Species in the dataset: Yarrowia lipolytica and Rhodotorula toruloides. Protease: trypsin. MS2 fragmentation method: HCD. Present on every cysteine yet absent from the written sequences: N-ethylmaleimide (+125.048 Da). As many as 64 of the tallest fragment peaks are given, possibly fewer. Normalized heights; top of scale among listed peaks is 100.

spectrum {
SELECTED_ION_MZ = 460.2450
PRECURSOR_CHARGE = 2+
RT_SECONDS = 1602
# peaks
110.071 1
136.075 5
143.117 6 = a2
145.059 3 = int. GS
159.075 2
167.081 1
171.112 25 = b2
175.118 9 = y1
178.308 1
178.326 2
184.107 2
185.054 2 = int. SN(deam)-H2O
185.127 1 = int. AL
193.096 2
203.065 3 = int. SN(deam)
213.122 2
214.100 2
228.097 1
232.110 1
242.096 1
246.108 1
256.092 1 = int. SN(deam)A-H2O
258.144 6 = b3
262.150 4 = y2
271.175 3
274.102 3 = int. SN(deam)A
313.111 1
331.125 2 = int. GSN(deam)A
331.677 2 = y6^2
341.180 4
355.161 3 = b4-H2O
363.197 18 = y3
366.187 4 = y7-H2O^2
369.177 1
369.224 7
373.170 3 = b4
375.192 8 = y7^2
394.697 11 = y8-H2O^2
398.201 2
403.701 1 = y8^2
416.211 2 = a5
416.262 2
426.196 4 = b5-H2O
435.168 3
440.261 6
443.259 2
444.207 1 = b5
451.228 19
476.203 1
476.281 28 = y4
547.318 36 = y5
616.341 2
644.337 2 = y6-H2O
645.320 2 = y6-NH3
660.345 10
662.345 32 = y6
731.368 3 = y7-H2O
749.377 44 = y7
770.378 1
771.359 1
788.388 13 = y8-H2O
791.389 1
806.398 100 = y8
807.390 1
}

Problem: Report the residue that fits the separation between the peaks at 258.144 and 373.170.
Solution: The gap equals 115.026 and corresponds to asparagine (N) with deamidation, which has a residue mass of 115.027.

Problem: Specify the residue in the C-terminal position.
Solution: Arginine, i.e. R.

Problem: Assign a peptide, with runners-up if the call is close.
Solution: IGSN(deam)ALTSR (high)

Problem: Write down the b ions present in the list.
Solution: b2, b3, b4 and b5.

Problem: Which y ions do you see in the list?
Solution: y1, y2, y3, y4, y5, y6, y7 and y8.

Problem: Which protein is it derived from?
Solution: glycine hydroxymethyltransferase (Rt10032_c12g4676, A0A511KJW0, Rhodotorula toruloides), residues 386 to 394; number of other genes with the same peptide: 2.

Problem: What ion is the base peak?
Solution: The ion at m/z 806.398 is y8, corresponding to the last 8 residues (GSNALTSR), charge 1+.